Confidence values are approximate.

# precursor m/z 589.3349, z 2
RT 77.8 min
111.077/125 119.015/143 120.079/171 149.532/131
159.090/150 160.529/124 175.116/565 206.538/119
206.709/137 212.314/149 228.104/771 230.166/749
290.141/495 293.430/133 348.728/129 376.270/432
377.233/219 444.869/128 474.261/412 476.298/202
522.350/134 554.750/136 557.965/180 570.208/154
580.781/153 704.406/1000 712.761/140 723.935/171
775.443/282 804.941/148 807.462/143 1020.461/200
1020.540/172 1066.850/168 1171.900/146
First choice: (tmt)-FVLDALDR, very strong
Modified residues: a TMT 6/10/11-plex tag on the N-terminus
Cleavages seen: 6 of 7
From protein: Ankyrin repeat domain-containing protein 63 (Ankrd63, A2ARS0)
Organism: Mus musculus
Precursor neutral mass: 1176.655 Da
Order taken from the database: L3-D4
Fragment matches:
111.077/125(?) 119.015/143(?) 120.079/171(imm. F) 149.532/131(?)
159.090/150(?) 160.529/124(?) 175.116/565(y1) 206.538/119(?)
206.709/137(?) 212.314/149(?) 228.104/771(?) 230.166/749(whole tag)
290.141/495(y2) 293.430/133(?) 348.728/129(?) 376.270/432(?)
377.233/219(b1) 444.869/128(?) 474.261/412(y4) 476.298/202(b2)
522.350/134(?) 554.750/136(?) 557.965/180(?) 570.208/154(?)
580.781/153(?) 704.406/1000(b4) 712.761/140(?) 723.935/171(?)
775.443/282(b5) 804.941/148(?) 807.462/143(?) 1020.461/200(?)
1020.540/172(?) 1066.850/168(?) 1171.900/146(?)

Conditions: The sample analysed here came from Mus musculus. The study tests whether sitagliptin, an antidiabetic drug, reduces L-dopa-induced dyskinesia in a mouse model of Parkinson's disease made by unilateral 6-OHDA lesion. Lesioned mice received L-dopa with vehicle or with sitagliptin for 11 days, and striatal proteomes were compared by TMT 11-plex labelling with high-pH fractionation. Conditions of this sample: run type: fraction series; material: striatum; mixed conditions: vehicle + L-dopa and sitagliptin + L-dopa; fraction: fraction 05. Enzyme: trypsin. How were the spectra acquired? On Orbitrap Exploris 240, using HCD.